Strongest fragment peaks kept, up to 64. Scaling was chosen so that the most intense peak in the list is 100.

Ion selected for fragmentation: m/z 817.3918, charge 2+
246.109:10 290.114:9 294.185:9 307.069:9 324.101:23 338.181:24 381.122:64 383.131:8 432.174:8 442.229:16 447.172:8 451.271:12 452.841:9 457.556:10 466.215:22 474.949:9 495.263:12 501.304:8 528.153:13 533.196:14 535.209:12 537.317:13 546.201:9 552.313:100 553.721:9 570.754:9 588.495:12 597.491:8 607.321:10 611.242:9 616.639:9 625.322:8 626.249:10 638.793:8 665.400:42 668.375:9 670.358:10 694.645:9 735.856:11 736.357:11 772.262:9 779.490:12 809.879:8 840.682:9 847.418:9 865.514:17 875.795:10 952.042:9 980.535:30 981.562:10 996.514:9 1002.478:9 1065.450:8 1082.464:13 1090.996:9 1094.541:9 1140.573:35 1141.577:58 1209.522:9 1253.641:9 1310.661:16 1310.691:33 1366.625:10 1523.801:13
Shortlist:
1. YC(cam)GLC(cam)DSIITIYR 0.99
Mods: carbamidomethylation on C2 and carbamidomethylation on C5 | Theoretical neutral mass: 1632.7640 Da | Intensity explained: 44% | Bond coverage: 10 of 12 | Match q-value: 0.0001 | Precursor neutral mass: 1632.769 Da | Order not fixed by the main ion series: S7-I8, Y12-R13
Marked peaks: 324.101 [b2], 338.181 [y2], 381.122 [b3], 451.271 [y3], 552.313 [y4], 665.400 [y5], 735.856 [y12++], 736.357 [y12++ isotope], 865.514 [y7], 980.535 [y8], 1082.464 [b9], 1140.573 [y9], 1253.641 [y10], 1310.691 [y11]

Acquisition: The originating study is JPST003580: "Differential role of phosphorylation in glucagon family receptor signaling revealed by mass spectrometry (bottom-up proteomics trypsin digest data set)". The sample is from Homo sapiens. Sample conditions: strain: FreeStyle 293-F; material: cells; treatment: glucagon (1-29); dose: 1 µM; time: 10 min. Proteolysis: trypsin.